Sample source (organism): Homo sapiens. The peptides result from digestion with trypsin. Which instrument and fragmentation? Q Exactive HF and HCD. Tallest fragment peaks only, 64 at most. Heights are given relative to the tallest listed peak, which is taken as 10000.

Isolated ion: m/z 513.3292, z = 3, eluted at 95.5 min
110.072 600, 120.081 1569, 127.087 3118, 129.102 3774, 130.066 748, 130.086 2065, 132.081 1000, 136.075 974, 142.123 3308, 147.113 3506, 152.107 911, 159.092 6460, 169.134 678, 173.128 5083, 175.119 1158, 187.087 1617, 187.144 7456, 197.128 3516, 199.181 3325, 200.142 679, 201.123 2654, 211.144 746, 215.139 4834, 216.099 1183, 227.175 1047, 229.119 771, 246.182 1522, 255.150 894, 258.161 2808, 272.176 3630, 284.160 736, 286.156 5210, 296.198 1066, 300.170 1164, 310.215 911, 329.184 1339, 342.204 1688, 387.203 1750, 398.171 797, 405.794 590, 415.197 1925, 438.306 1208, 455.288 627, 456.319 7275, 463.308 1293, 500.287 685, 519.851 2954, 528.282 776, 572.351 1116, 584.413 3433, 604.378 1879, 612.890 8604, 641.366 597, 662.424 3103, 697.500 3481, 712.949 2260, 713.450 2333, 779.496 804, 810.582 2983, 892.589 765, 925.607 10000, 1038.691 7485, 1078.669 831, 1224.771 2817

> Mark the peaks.
147.113 -> y1 +K | 246.182 -> y2 +V | 456.319 -> y4 +PI | 584.413 -> y5 +K | 697.500 -> y6 +L | 810.582 -> y7 +L | 405.794 -> y7(2+) | 925.607 -> y8 +D | 463.308 -> y8(2+) | 1038.691 -> y9 +L | 519.851 -> y9(2+) | 1224.771 -> y10 +W | 612.890 -> y10(2+) | 662.424 -> y11(2+) +V | 712.949 -> y12(2+) +T | 215.139 -> b2 +IT | 500.287 -> b4 +VW | 129.102 -> y1-18 | 130.086 -> y1-17 | 438.306 -> y4-18 | 604.378 -> y10-17(2+) | 197.128 -> b2-18 | 296.198 -> b3-18 | 187.144 -> a2 | 173.128 -> TV-28 internal | 199.181 -> LL-28 internal | 201.123 -> TV internal | 211.144 -> PI internal | 227.175 -> LL internal | 229.119 -> LD internal | 258.161 -> VW-28 internal | 272.176 -> WL-28 internal | 286.156 -> VW internal | 300.170 -> WL internal | 310.215 -> PIV internal | 342.204 -> LDL internal | 387.203 -> TVW internal | 415.197 -> WLD internal | 455.288 -> LDLL internal | 528.282 -> WLDL internal | 159.092 -> Imm-W | 713.450 -> y12(2+) 13C

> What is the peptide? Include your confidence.
  ITVWLDLLKPIVK 99%

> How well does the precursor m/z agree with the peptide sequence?
The calculated m/z equals 513.3287; accordingly, the error equals +0.9 ppm.

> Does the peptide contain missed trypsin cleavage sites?
No.

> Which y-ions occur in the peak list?
y1, y2, y4, y5, y6, y7, y8, y9, y10, y11 and y12.